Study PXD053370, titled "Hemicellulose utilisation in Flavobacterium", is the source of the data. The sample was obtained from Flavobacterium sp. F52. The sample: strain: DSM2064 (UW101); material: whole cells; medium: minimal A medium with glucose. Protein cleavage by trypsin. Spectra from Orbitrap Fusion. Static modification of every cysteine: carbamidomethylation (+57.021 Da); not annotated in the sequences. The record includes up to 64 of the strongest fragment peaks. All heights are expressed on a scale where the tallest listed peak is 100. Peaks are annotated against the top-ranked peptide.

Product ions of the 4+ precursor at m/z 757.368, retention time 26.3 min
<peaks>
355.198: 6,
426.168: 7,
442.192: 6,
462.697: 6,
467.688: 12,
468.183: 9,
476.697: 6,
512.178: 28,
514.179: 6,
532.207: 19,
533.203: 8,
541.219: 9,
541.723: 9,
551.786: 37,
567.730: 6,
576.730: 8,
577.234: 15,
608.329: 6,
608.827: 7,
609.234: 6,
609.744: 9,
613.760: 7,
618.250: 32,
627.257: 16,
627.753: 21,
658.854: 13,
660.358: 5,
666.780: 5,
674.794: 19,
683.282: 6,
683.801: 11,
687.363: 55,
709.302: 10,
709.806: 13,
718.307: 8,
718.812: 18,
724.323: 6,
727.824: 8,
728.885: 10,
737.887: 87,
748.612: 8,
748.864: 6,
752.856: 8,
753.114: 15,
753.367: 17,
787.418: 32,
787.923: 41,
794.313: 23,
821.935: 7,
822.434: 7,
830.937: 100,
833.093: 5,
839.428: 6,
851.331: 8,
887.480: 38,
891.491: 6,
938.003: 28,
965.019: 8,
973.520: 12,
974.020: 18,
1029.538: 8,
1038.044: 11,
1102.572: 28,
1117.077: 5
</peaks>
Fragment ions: no assignments
Proposed sequence: unknown
Measured neutral mass: 3025.443 Da